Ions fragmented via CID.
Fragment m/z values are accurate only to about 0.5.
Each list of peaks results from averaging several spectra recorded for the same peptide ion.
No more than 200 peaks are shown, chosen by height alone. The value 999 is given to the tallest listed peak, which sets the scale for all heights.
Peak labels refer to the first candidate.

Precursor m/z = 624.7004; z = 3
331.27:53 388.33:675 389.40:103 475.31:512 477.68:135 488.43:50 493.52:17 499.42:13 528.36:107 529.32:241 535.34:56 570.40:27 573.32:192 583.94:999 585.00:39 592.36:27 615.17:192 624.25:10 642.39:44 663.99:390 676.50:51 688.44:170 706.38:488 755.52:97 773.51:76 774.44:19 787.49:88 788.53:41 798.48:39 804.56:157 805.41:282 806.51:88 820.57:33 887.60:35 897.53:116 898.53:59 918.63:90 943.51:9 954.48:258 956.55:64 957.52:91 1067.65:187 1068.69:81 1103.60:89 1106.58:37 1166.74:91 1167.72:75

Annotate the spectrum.
388.33 is y(2) +PK[iTRAQ4plex], 475.31 is y(3) +S, 706.38 is y(5) +C[Carbamidomethyl]A, 805.41 is y(6) +V, 918.63 is y(7) +I, 488.43 is y(8)++ +G, 573.32 is y(10)++ +GL, 529.32 is b(4), 897.53 is b(8), 954.48 is b(9) +G, 477.68 is b(9)++, 1067.65 is b(10) +I, 1166.74 is b(11) +V, 583.94 is b(11)++, 663.99 is b(12)++ +C[Carbamidomethyl], 528.36 is y(4)-H2O, 688.44 is y(5)-H2O, 787.49 is y(6)-H2O, 957.52 is y(8)-H2O, 389.40 is y(2) iso1, 788.53 is y(6)-H2O iso1, 806.51 is y(6) iso1, 898.53 is b(8) iso1, 1068.69 is b(10) iso1, 1167.72 is b(11) iso1

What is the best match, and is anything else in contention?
{"[iTRAQ4plex]-ALSLPTGLGIVC[Carbamidomethyl]ASPK[iTRAQ4plex]": 0.99}

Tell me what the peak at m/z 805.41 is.
It is y(6) at m/z 805.41: the last 6 residues (VCASPK), charge 1+.

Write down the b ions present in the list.
b4, b8, b9, b10, b11 and b12.

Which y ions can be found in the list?
y2, y3, y5, y6, y7, y8 and y10.

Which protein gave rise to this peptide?
Serine--glyoxylate aminotransferase (AGT1, Q56YA5), residues 202 to 217.